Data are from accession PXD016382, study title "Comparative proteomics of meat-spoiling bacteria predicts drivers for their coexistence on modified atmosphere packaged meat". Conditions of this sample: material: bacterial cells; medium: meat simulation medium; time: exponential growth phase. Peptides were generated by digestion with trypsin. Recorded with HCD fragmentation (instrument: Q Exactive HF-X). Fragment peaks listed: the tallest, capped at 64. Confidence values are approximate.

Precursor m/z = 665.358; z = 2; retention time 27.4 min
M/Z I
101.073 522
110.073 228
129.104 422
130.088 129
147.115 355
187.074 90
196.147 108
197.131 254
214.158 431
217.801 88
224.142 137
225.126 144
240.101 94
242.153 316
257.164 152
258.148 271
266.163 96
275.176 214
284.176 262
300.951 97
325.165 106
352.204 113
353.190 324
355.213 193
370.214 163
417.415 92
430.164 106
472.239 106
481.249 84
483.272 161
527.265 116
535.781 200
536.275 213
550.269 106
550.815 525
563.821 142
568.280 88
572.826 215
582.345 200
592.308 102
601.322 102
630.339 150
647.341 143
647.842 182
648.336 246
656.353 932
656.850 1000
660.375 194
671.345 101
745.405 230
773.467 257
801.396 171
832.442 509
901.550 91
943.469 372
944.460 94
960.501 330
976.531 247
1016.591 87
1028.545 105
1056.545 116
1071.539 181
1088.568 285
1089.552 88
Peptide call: QLQQSYVQAHK
Probability correct: 0.99
Formula: C58H92N18O18 | Explained intensity: 65% | Bonds covered: 10 of 10 | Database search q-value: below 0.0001 | Stretches of unproven order: none
Fragment assignments: 101.073 is a1, 110.073 is immonium H, 129.104 is y1-H2O, 130.088 is y1-NH3, 147.115 is y1, 214.158 is a2, 224.142 is b2-H2O, 225.126 is b2-NH3, 242.153 is b2, 266.163 is y2-H2O, 284.176 is y2, 352.204 is b3-H2O, 353.190 is b3-NH3, 355.213 is y3, 370.214 is b3, 472.239 is y8-NH3^2, 481.249 is b4-NH3, 483.272 is y4, 535.781 is y9-H2O^2, 536.275 is y9-NH3^2, 568.280 is b5-NH3, 582.345 is y5, 592.308 is b10^2, 601.322 is y10^2, 656.353 is prec-H2O^2, 656.850 is prec-NH3^2, 745.405 is y6, 832.442 is y7, 943.469 is y8-NH3, 960.501 is y8, 1028.545 is b9-H2O, 1071.539 is y9-NH3, 1088.568 is y9